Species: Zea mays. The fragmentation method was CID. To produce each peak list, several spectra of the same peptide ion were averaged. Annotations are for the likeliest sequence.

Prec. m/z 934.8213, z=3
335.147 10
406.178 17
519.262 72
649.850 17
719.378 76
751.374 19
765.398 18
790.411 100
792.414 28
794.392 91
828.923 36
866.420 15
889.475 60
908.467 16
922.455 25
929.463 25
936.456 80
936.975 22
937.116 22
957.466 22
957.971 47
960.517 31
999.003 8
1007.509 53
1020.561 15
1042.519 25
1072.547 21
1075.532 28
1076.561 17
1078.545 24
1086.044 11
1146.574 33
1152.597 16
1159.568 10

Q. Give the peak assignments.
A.
y7	790.411
y6	719.378
y4	519.262
y8	889.475
b17++ iso1	957.971
b14++	828.923
y11	1146.574
y9	960.517
y10	1075.532
b19++	1042.519
b17++	957.466
b11++	649.850
y3	406.178
y16++	866.420
b20++	1086.044
y2	335.147

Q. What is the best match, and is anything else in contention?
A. LPFKPLDPYINTEQADAVASILAC(cam)R
Posterior probability: 99%

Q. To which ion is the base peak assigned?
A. m/z 790.411 = y7; the last 7 residues (ASILACR), charge 1+.

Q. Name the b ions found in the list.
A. b11, b14, b17, b19 and b20.

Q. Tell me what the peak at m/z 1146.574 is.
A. The peak at m/z 1146.574 is y11: the last 11 residues (ADAVASILACR), charge 1+.

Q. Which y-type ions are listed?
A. y2, y3, y4, y6, y7, y8, y9, y10, y11 and y16.